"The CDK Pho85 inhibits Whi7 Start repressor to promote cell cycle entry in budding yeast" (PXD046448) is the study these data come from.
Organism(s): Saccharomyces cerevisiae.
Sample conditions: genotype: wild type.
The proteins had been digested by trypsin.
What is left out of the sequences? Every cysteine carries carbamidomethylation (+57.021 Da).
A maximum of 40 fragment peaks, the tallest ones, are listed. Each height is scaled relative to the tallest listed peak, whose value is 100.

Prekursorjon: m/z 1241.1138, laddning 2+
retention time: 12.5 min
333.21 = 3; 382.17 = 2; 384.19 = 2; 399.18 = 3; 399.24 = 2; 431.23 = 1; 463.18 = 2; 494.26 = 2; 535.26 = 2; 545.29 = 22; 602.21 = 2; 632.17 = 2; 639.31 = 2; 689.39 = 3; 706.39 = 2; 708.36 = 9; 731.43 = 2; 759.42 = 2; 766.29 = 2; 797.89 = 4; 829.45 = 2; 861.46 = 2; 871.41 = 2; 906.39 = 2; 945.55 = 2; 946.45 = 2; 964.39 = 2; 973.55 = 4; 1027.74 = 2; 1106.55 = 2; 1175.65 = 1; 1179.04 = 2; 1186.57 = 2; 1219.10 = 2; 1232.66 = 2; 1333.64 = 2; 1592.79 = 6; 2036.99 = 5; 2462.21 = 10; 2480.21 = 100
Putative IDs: {"RLEW(kyn)VASISGGVSYTYYPDSVK": "uncertain, 40%"}
Observed mass: 2480.213 Da
Annotated peaks:
333.21 = 3 = y3; 382.17 = 2 = none; 384.19 = 2 = none; 399.18 = 3 = none; 399.24 = 2 = b3; 431.23 = 1 = none; 463.18 = 2 = int YPDS; 494.26 = 2 = none; 535.26 = 2 = none; 545.29 = 22 = y5; 602.21 = 2 = none; 632.17 = 2 = none; 639.31 = 2 = none; 689.39 = 3 = none; 706.39 = 2 = none; 708.36 = 9 = y6; 731.43 = 2 = a6; 759.42 = 2 = b6; 766.29 = 2 = none; 797.89 = 4 = none; 829.45 = 2 = none; 861.46 = 2 = none; 871.41 = 2 = y7; 906.39 = 2 = none; 945.55 = 2 = none; 946.45 = 2 = none; 964.39 = 2 = none; 973.55 = 4 = none; 1027.74 = 2 = none; 1106.55 = 2 = none; 1175.65 = 1 = none; 1179.04 = 2 = none; 1186.57 = 2 = none; 1219.10 = 2 = none; 1232.66 = 2 = none; 1333.64 = 2 = none; 1592.79 = 6 = none; 2036.99 = 5 = none; 2462.21 = 10 = none; 2480.21 = 100 = none